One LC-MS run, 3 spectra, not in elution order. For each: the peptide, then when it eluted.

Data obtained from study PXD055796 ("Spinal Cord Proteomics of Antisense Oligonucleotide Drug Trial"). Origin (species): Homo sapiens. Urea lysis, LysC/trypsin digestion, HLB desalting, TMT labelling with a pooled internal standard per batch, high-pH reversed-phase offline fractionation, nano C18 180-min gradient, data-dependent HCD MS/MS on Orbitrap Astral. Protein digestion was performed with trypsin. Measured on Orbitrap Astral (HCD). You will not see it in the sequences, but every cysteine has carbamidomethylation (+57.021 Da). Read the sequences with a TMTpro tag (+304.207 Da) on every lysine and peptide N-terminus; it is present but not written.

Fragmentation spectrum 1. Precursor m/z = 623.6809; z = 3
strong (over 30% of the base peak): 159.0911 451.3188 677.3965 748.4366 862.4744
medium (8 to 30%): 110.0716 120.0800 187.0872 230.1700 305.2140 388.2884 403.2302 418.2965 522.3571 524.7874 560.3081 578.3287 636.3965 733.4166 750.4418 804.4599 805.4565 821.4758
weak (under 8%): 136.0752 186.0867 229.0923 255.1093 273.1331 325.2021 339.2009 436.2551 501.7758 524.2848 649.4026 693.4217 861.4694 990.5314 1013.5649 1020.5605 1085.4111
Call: LCVAGGWAGGNAK
Assignment confidence: 99%
Fragment annotation: 451.3188 = y1+ +K | 522.3571 = y2+ +A | 636.3965 = y3+ +N | 693.4217 = y4+ +G | 750.4418 = y5+ +G | 821.4758 = y6+ +A | 418.2965 = b1+ +L | 578.3287 = b2+ +C | 677.3965 = b3+ +V | 748.4366 = b4+ +A | 805.4565 = b5+ +G | 862.4744 = b6+ +G | 733.4166 = y5-NH3+ | 804.4599 = y6-NH3+ | 990.5314 = y7-NH3+ | 524.2848 = y8-NH3++ | 649.4026 = a3+ | 186.0867 = internal NA | 229.0923 = internal GGN | 159.0911 = W immonium | 305.2140 = intact tag
Eluted at 7.3 min

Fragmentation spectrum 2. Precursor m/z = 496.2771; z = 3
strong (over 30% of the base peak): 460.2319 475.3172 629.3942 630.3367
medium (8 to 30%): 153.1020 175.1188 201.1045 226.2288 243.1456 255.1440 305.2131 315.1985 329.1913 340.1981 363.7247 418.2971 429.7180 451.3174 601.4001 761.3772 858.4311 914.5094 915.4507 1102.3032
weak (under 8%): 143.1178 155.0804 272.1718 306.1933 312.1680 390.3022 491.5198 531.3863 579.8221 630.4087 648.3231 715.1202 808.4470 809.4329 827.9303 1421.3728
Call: LGPGPMGLMGPR
Assignment confidence: 99%
Fragment annotation: 175.1188 = y1+ +R | 272.1718 = y2+ +P | 329.1913 = y3+ +G | 460.2319 = y4+ +M | 630.3367 = y6+ +GL | 761.3772 = y7+ +M | 858.4311 = y8+ +P | 429.7180 = y8++ | 915.4507 = y9+ +G | 418.2971 = b1+ +L | 475.3172 = b2+ +G | 629.3942 = b4+ +PG | 914.5094 = b7+ +PMG | 255.1440 = y2-NH3+ | 312.1680 = y3-NH3+ | 390.3022 = a1+ | 601.4001 = a4+ | 155.0804 = internal GP | 305.2131 = intact tag
Eluted at 8.9 min

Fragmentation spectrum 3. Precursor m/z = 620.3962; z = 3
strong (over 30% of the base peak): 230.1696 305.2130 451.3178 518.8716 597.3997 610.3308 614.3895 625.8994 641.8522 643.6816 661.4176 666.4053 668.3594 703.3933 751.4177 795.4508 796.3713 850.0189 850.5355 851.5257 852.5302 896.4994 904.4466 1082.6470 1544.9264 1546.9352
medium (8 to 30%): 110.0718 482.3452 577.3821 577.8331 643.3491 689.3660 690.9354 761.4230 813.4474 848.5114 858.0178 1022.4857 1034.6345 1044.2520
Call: KLITEGASK
Assignment confidence: 99%
Fragment annotation: 451.3178 = y1+ +K | 666.4053 = y4+ +GAS | 795.4508 = y5+ +E | 896.4994 = y6+ +T | 482.3452 = b3++ +KLI | 625.8994 = b6++ +TEG | 661.4176 = b7++ +A | 614.3895 = precursor-H2O+++ | 305.2130 = intact tag
Eluted at 3.8 min